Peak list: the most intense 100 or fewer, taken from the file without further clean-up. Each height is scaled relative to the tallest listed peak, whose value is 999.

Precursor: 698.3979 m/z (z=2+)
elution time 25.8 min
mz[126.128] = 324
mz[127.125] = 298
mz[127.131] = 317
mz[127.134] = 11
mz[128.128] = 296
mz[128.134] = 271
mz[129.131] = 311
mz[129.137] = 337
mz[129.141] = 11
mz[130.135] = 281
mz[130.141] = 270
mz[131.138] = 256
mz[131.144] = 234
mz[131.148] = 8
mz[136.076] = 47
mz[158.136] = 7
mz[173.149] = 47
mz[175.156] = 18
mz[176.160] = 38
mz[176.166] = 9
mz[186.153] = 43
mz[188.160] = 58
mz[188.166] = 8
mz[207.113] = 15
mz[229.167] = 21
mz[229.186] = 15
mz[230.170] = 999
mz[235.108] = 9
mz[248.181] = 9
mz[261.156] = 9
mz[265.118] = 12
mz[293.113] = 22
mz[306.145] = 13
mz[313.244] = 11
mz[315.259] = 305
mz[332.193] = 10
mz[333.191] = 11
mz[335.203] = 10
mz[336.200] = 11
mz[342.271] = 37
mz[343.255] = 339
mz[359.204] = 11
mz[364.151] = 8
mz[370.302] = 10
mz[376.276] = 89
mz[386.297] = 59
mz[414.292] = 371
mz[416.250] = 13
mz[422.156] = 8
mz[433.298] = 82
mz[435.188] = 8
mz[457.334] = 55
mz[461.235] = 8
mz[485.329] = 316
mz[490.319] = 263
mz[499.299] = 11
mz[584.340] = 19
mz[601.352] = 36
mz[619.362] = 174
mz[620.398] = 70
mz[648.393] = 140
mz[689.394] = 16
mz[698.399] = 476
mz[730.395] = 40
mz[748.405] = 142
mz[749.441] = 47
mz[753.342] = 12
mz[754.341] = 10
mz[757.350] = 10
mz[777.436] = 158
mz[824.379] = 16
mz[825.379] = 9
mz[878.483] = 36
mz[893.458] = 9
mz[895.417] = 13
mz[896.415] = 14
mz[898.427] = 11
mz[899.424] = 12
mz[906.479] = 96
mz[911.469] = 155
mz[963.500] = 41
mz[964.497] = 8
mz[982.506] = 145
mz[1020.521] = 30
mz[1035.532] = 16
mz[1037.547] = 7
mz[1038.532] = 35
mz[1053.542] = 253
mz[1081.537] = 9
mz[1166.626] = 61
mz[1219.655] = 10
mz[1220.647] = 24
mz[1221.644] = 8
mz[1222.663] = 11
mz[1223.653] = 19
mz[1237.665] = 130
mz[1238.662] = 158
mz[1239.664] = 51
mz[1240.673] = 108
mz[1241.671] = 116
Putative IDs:
1) (+229.16)-IAAYEEGGK(+229.16) 99%
Intensity explained: 87%
Backbone bonds with an ion: 8 of 8
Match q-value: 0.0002
Protein: 1-phosphatidylinositol 4,5-bisphosphate phosphodiesterase beta-1 (Plcb1, P10687)
Residues: 747-755
Neutral mass: 1394.781 Da
Stretches of unproven order: none
Identified fragments:
126.128	reporter
127.125	reporter
127.131	reporter
127.134	reporter
128.128	reporter
128.134	reporter
129.131	reporter
129.137	reporter
129.141	reporter
130.135	reporter
130.141	reporter
131.138	reporter
131.144	reporter
131.148	reporter
136.076	Y immonium
207.113	int AY-CO
230.170	tag ion
235.108	int AY
265.118	int YE-CO
293.113	int YE
306.145	int AAY
315.259	a1
343.255	b1
364.151	int AYE
376.276	y1
386.297	a2
414.292	b2
422.156	int YEE
433.298	y2
435.188	int AAYE
457.334	a3
485.329	b3
490.319	y3
601.352	y4-H2O
619.362	y4
620.398	a4
648.393	b4
689.394	precursor-H2O++
698.399	precursor++
730.395	y5-H2O
748.405	y5
749.441	a5
777.436	b5
878.483	a6
893.458	y6-H2O
906.479	b6
911.469	y6
963.500	b7
964.497	b7 13C
982.506	y7
1020.521	b8
1035.532	y8-H2O
1053.542	y8

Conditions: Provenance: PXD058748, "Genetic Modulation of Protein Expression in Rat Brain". The origin of the sample is Rattus norvegicus. Recorded for this sample: material: whole brain. The protease used was trypsin. Mass spectrometer Orbitrap Fusion, fragmentation HCD.